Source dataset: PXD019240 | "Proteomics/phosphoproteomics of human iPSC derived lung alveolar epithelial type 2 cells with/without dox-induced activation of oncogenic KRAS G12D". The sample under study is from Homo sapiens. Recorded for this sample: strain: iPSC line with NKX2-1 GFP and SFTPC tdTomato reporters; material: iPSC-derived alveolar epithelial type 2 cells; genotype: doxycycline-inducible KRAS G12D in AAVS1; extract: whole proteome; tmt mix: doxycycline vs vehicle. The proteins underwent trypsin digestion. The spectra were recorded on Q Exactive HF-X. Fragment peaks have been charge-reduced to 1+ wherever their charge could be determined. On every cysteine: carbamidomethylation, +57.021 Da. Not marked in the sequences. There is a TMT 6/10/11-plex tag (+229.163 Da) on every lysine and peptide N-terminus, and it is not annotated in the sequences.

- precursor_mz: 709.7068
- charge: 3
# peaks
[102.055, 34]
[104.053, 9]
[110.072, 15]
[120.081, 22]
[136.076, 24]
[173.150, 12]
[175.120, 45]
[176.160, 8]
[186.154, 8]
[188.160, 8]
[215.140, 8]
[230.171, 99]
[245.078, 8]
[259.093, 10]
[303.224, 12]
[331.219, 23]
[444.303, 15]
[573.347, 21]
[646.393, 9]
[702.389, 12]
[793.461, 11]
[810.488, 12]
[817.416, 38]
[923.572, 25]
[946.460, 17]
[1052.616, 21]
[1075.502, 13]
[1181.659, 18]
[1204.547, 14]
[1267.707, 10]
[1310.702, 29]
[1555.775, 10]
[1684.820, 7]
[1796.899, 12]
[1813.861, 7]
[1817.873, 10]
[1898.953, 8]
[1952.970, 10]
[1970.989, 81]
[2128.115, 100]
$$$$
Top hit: TLEEDEEELFKMR, 99%
Modifications: only the fixed ones | Elemental formula: C87[13C]8H153N19[15N]2O31S | Theoretical neutral mass: 2126.0971 Da | Bond coverage: 10 of 12 | Protein: Ran-specific GTPase-activating protein (RANBP1, P43487) | Taxon: Homo sapiens | Observed mass: 2126.099 Da | Residues the ladder does not order: F10-M12
Fragment annotation:
102.055  Imm-E
104.053  Imm-M
120.081  Imm-F
175.120  y1
230.171  cleaved tag
245.078  ED internal
259.093  EE internal
303.224  a1
331.219  b1
444.303  b2
573.347  b3
646.393  y3-NH3
702.389  b4
793.461  y4-NH3
810.488  y4
817.416  b5
923.572  y5
946.460  b6
1052.616  y6
1075.502  b7
1181.659  y7
1204.547  b8
1310.702  y8
1796.899  y12